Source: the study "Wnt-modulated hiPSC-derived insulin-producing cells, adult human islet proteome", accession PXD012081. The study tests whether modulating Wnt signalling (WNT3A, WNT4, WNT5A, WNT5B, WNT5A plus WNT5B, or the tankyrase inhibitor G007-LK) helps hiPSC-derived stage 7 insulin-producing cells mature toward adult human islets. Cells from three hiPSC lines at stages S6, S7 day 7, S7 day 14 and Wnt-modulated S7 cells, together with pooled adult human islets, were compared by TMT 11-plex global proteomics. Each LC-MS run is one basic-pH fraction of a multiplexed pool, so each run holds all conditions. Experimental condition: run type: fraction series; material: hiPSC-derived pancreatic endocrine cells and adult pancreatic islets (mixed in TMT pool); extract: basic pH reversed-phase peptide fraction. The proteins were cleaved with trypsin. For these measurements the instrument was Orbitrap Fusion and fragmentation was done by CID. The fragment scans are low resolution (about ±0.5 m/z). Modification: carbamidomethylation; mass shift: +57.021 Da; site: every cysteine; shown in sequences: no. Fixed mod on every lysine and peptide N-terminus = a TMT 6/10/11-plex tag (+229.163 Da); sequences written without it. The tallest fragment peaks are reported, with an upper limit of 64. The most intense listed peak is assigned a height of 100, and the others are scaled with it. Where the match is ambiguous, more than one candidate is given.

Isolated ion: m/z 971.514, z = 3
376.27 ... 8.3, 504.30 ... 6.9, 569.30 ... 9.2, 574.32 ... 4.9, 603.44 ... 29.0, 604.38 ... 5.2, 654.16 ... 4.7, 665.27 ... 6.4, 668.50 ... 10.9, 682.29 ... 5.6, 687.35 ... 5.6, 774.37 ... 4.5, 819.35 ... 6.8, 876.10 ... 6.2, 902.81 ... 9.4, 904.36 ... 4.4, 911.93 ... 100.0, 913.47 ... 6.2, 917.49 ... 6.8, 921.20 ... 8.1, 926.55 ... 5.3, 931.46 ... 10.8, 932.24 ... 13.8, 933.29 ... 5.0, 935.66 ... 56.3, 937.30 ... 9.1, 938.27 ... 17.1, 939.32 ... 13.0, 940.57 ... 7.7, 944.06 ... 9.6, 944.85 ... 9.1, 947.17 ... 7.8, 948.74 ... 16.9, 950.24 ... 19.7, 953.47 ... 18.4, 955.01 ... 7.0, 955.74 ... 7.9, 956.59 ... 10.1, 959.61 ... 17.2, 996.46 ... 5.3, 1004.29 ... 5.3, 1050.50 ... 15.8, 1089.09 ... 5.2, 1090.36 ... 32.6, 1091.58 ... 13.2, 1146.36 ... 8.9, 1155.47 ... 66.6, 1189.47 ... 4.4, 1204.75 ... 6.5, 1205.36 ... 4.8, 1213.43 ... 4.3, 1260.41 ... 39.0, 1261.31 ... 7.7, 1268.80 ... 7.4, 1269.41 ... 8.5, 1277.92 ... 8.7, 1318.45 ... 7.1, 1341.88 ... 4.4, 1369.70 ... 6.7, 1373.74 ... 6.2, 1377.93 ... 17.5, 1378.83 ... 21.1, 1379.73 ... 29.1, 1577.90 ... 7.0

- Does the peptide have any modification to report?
  No, there is none to report.

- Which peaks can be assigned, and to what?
  376.27 = y1; 504.30 = y2; 603.44 = y3; 819.35 = y5; 1090.36 = y8; 1577.90 = y13; 932.24 = y15^2; 996.46 = y16^2; 1213.43 = y20^2; 574.32 = b4; 687.35 = b5; 774.37 = b6; 1050.50 = b8; 668.50 = b10^2; 911.93 = b15^2; 1155.47 = b20^2; 1269.41 = b22^2; 902.81 = b15-18^2; 1089.09 = b19-18^2; 1260.41 = b22-18^2; 959.61 = b16-18^2 or y7-18; 604.38 = y3 isotope

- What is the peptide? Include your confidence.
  {"GSLSLSFEREPSTSDLGTTDVQK": "99%"}

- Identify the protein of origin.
  Receptor-interacting serine/threonine-protein kinase 4 (RIPK4, P57078), residues 433 to 455.

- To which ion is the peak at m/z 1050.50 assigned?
  Ion b8 is the peak at m/z 1050.50: the first 8 residues (GSLSLSFE), charge 1+.

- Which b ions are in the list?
  b4, b5, b6, b8, b10, b15, b20 and b22.